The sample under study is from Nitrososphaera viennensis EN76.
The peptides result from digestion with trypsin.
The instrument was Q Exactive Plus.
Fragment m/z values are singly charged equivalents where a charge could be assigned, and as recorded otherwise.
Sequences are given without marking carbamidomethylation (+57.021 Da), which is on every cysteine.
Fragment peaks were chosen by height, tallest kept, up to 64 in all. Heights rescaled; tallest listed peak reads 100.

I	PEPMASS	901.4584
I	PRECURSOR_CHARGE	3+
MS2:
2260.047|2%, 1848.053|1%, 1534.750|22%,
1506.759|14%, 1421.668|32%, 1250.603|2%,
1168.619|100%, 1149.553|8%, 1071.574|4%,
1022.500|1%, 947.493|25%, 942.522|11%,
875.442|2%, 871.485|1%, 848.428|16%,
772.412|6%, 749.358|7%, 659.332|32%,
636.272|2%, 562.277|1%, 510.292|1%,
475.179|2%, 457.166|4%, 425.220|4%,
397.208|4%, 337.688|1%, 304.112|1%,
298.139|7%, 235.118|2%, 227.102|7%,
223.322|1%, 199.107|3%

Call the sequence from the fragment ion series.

For precursor m/z 901.4584 and charge 3+: neutral mass 2701.353 Da.

Reading the y ions from the C-terminus, with water plus a proton (19.018) as the start:
y 425.220: +406.202 = unidentified residues
y 562.277: +137.057 = H
y 659.332: +97.055 = P
y 772.412: +113.080 = L/I
y 871.485: +99.073 = V
y 942.522: +71.037 = A
y 1071.574: +129.052 = E
y 1168.619: +97.045 = P
Step from the last y ion to MH+: 1533.74 = unidentified residues

b series from the N-terminal end, starting value H+ (1.007):
b 636.272: +635.265 = unidentified residues
b 749.358: +113.086 = L/I
b 848.428: +99.070 = V
b 947.493: +99.065 = V
b 1149.553: +202.060 = possibly A + M, or D + S (order not shown)
b 1250.603: +101.050 = T
b 1421.668: +171.065 = possibly G + N (order not shown)
b 1534.750: +113.082 = L/I

These singly charged ions give only part of the sequence: <gap 635.265>LVV<gap 202.060>T<gap 171.065>LPEAVLPH<gap 406.202>. Mass does not tell L from I, so L stands for either.

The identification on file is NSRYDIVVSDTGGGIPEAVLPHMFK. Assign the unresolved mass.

NSRYD accounts for the 635.265 gap (calc. 635.266).
SD accounts for the 202.060 gap (calc. 202.059).
GGG accounts for the 171.065 gap (calc. 171.064).
MFK accounts for the 406.202 gap (calc. 406.204).
Calculated mass 2701.353 Da; observed 2701.353 Da.

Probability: 99%
Matched peaks: 199.107 = internal-PE-CO, 227.102 = internal-PE, 235.118 = internal-PH, 298.139 = internal-PEA, 304.112 = internal-SDT, 397.208 = internal-GIPE, 425.220 = y3, 510.292 = internal-PEAVL, 562.277 = y4, 636.272 = b5, 659.332 = y5, 749.358 = b6, 772.412 = y6, 848.428 = b7, 871.485 = y7, 942.522 = y8, 947.493 = b8, 1071.574 = y9, 1149.553 = b10, 1168.619 = y10, 1250.603 = b11, 1421.668 = b14, 1506.759 = a15, 1534.750 = b15